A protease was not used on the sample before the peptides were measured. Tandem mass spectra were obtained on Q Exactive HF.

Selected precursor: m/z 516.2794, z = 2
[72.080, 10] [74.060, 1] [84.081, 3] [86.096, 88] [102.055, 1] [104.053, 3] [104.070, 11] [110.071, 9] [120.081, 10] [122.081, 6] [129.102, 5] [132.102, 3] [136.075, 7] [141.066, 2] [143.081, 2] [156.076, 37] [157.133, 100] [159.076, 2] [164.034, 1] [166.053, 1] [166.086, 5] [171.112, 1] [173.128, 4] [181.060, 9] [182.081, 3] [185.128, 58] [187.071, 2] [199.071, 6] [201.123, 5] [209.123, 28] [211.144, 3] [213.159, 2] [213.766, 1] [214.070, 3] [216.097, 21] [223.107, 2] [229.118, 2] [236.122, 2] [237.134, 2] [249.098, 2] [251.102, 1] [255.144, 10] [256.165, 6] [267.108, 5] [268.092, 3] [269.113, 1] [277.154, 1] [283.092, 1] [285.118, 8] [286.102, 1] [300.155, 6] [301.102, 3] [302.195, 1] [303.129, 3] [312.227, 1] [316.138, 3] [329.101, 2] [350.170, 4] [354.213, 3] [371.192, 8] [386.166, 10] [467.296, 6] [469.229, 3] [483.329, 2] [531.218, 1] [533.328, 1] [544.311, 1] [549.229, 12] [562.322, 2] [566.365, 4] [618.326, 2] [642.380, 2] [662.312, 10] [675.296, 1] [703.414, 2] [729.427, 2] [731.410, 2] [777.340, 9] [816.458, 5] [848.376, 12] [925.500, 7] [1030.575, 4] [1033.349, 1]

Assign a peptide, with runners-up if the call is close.
  SQSYVLVVH - 99%

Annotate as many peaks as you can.
156.08 y1, 255.14 y2, 354.21 y3, 467.30 y4, 566.37 y5, 729.43 y6, 816.46 y7, 216.10 b2, 303.13 b3, 237.13 y2-H2O, 199.07 b2-NH3, 285.12 b3-H2O, 286.10 b3-NH3, 312.23 int. VLV, 350.17 int. SYV, 72.08 imm V, 86.10 imm L/I, 110.07 imm H, 136.08 imm Y

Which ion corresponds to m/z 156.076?
The peak at m/z 156.076 is assigned to y1, which represents the last residue (H), charge 1+.

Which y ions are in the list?
y1, y2, y3, y4, y5, y6 and y7.